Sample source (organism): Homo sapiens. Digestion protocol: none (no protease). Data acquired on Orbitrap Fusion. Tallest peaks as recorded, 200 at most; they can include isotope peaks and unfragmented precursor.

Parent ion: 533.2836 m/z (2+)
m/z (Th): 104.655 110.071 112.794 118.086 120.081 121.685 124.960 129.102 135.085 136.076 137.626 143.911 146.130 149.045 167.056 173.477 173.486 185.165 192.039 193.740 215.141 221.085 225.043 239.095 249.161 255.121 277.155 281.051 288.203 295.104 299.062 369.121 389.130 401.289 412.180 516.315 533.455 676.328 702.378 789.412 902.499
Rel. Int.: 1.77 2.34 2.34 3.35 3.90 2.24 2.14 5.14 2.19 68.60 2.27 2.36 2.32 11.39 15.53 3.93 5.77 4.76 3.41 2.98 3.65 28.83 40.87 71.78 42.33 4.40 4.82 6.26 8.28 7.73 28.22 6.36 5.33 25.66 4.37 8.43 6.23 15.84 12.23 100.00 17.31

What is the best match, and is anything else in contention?
YLSADDLRI
ID confidence: 99%

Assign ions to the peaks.
y2 (288.203), y3 (401.289), y4 (516.315), y6 (702.378), y7 (789.412), y8 (902.499), b2 (277.155), a2 (249.161), internal-SADD (389.130), imm(Y) (136.076)

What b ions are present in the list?
b2.

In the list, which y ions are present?
y2, y3, y4, y6, y7 and y8.

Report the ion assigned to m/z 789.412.
m/z 789.412 is labelled y7, which refers to the last 7 residues (SADDLRI), charge 1+.